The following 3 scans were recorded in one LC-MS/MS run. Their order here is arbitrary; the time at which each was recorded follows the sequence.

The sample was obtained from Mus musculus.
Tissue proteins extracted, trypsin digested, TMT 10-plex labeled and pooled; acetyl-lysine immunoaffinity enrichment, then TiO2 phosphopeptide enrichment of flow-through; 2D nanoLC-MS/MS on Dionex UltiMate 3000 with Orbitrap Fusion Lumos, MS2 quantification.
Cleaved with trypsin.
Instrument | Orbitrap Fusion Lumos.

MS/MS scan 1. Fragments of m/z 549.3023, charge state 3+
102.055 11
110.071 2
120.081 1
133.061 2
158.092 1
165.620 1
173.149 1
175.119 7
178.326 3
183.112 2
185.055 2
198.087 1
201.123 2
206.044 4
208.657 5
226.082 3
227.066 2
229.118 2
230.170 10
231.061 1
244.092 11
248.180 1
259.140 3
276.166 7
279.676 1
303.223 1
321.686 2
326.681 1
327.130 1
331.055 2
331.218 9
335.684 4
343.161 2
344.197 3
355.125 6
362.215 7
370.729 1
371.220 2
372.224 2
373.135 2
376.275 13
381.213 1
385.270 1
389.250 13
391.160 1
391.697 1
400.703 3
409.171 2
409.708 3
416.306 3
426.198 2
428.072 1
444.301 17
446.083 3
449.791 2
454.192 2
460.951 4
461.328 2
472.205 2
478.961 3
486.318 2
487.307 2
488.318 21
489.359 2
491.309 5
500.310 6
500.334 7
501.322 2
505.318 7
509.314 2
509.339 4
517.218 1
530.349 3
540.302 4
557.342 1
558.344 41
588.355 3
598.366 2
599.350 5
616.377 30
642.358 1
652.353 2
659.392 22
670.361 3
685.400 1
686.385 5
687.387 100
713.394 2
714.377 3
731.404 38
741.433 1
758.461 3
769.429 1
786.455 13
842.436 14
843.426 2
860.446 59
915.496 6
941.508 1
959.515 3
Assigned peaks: {"175.119": "y1", "276.166": "y2", "389.250": "y3", "488.318": "y4", "616.377": "y5", "731.404": "y6", "860.446": "y7", "959.515": "y8", "331.218": "b1", "444.301": "b2", "558.344": "b3", "687.387": "b4", "786.455": "b5", "915.496": "b6", "158.092": "y1-NH3", "259.140": "y2-NH3", "372.224": "y3-NH3", "598.366": "y5-H2O", "599.350": "y5-NH3", "713.394": "y6-H2O", "714.377": "y6-NH3", "842.436": "y7-H2O", "843.426": "y7-NH3", "941.508": "y8-H2O", "670.361": "b4-NH3", "769.429": "b5-NH3", "303.223": "a1", "416.306": "a2", "530.349": "a3", "659.392": "a4", "758.461": "a5", "201.123": "int. EV-CO", "226.082": "int. NE-H2O", "229.118": "int. EV", "244.092": "int. NE", "343.161": "int. NEV", "355.125": "int. EN(+0.98)Q-H2O", "373.135": "int. EN(+0.98)Q", "472.205": "int. NEVE", "102.055": "imm E", "230.170": "whole tag"}
What it could be:
- (+229.16)-TINEVEN(+0.98)QVLTR (confidence 99%)
Retention time: 41.1 min

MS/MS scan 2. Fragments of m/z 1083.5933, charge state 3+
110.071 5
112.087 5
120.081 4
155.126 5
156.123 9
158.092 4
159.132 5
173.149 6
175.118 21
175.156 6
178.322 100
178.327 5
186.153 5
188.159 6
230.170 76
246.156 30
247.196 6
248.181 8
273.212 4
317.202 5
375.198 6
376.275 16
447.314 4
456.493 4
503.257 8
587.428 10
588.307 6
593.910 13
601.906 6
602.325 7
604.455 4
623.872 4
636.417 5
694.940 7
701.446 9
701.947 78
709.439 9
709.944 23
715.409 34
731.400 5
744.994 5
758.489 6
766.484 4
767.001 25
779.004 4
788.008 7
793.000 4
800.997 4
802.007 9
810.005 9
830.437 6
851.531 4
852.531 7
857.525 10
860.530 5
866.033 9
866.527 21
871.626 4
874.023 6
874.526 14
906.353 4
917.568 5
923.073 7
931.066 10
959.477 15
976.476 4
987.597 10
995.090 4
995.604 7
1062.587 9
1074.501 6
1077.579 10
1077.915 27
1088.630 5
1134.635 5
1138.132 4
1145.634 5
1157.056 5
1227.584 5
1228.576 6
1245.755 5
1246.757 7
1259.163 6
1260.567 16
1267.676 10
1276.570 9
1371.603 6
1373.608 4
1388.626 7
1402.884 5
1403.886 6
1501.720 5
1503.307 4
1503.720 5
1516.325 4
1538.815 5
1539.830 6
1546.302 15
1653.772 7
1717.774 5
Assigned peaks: {"175.118": "y1", "246.156": "y2", "375.198": "y3", "503.257": "y4", "602.325": "y5", "715.409": "y6", "830.437": "y7", "959.477": "y8", "587.428": "b1", "593.910": "b4^2", "1402.884": "b6", "701.947": "b6^2", "758.489": "b7^2", "802.007": "b8^2", "866.527": "b9^2", "923.073": "b10^2", "1267.676": "b16^2", "158.092": "y1-NH3", "793.000": "b8-H2O^2", "857.525": "b9-H2O^2", "1259.163": "b16-NH3^2", "1077.579": "parent-H2O^3", "1077.915": "parent-NH3^3", "112.087": "imm R-NH3", "230.170": "whole tag", "1403.886": "b6 iso1"}
What it could be:
- (+229.16)-K(+229.16)K(+229.16)LETDISQ(+0.98)IQGEMEDIVQEAR (confidence 90%)
Retention time: 64.3 min

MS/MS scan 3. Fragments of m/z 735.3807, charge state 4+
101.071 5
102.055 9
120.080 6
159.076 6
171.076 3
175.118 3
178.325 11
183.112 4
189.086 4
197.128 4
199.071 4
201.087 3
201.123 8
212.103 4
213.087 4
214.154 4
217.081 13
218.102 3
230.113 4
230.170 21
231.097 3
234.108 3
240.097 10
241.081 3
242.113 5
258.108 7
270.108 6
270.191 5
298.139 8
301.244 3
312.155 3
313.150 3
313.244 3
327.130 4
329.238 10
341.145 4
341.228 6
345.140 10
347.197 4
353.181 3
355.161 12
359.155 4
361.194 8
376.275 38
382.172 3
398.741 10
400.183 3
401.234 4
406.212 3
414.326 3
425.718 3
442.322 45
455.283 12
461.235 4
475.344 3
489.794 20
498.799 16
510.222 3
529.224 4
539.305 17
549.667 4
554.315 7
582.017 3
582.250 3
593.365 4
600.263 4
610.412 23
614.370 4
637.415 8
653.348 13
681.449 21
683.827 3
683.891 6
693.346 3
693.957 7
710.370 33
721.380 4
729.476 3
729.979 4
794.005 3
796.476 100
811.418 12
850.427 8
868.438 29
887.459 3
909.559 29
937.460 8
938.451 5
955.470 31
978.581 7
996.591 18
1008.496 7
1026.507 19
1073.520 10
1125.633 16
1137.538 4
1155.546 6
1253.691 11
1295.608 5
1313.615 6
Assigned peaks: {"376.275": "y1", "539.305": "y2", "653.348": "y3", "710.370": "y4", "811.418": "y5", "406.212": "y5^2", "868.438": "y6", "955.470": "y7", "1026.507": "y8", "1155.546": "y9", "1313.615": "y11", "329.238": "b1", "442.322": "b2", "610.412": "b4", "681.449": "b5", "796.476": "b6", "909.559": "b7", "996.591": "b8", "1125.633": "b9", "1253.691": "b10", "693.346": "y4-NH3", "850.427": "y6-H2O", "425.718": "y6-H2O^2", "937.460": "y7-H2O", "938.451": "y7-NH3", "1008.496": "y8-H2O", "1137.538": "y9-H2O", "1295.608": "y11-H2O", "683.827": "y12-H2O^2", "978.581": "b8-H2O", "301.244": "a1", "414.326": "a2", "159.076": "int. GT", "171.076": "int. ST-H2O", "183.112": "int. LS-H2O", "189.086": "int. ST", "199.071": "int. SE-H2O", "201.087": "int. EA", "201.123": "int. LS", "212.103": "int. TAG-H2O", "213.087": "int. TE-H2O", "217.081": "int. SE", "230.113": "int. TAG", "231.097": "int. TE", "240.097": "int. EQ-H2O", "258.108": "int. EQ", "327.130": "int. SEQ-H2O", "345.140": "int. SEQ", "355.161": "int. PAAD", "359.155": "int. AGTE", "101.071": "imm Q", "102.055": "imm E", "230.170": "whole tag"}
What it could be:
- (+229.16)-VIPAADLSEQISTAGTEASGTGNM(+31.99)K(+229.16) (confidence 90%)
Retention time: 63.1 min